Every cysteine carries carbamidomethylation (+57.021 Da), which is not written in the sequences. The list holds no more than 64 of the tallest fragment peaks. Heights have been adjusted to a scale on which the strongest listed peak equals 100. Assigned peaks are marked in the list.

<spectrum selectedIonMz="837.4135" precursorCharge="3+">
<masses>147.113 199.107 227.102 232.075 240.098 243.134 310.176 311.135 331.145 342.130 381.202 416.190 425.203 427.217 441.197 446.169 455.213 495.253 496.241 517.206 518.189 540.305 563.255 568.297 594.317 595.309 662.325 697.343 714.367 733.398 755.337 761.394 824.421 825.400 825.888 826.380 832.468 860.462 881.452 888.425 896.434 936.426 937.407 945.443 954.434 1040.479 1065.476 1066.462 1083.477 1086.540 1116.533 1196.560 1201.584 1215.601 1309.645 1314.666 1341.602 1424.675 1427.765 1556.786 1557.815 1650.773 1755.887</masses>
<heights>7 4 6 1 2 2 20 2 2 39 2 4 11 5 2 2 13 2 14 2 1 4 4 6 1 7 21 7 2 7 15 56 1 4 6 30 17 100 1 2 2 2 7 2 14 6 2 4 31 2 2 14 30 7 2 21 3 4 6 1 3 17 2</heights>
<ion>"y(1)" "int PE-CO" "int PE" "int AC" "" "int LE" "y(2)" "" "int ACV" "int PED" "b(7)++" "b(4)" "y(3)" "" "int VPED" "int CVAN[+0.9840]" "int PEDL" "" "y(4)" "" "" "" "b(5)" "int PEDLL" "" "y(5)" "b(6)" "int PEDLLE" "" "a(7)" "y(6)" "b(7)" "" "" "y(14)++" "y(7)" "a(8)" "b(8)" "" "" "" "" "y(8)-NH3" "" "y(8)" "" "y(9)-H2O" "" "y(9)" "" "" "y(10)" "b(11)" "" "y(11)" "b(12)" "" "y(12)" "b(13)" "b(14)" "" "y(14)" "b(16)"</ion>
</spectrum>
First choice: SRGDFVVVPEDLLEQACVAN[+0.9840]YK, 99%
Chemical formula: C110H172N28O37S
Error: +1.1 ppm
Explained intensity: 90%
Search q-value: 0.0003
From protein: Acetyl-CoA carboxylase (pod-2, H2L0M0)
Measured neutral mass: 2509.219 Da

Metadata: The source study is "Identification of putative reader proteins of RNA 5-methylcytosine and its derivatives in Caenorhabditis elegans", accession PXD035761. The sample was obtained from Caenorhabditis elegans. The sample: material: whole worm lysate, RNA bait pulldown; time: gravid adult; medium: NGM plates with E. coli HB101. Cleaved with trypsin. For these measurements the instrument was Q Exactive. The peak lists were processed by MaxQuant, which moves fragments of known charge to their 1+ m/z.